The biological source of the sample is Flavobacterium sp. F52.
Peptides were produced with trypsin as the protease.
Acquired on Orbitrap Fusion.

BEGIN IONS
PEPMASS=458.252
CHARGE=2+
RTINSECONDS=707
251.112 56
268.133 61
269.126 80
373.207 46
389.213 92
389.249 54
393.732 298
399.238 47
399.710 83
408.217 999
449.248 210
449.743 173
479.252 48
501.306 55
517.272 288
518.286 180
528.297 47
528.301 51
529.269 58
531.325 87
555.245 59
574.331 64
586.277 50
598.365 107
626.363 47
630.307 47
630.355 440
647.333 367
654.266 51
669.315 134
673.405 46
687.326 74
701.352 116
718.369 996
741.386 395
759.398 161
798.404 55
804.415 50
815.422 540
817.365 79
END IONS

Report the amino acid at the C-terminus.
Arginine (R).

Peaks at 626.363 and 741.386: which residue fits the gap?
The difference is 115.023, which corresponds to aspartate (D), residue mass 115.027.

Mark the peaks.
389.213 is y(3) | 517.272 is y(4) | 630.355 is y(5) | 393.732 is y(6) 2+ | 399.238 is b(3) | 626.363 is b(5) | 741.386 is b(6) | 269.126 is b(2)-NH3 | 598.365 is a(5) | 449.248 is precursor-H2O 2+ | 449.743 is precursor-NH3 2+

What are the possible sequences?
ERLQVDR (99%)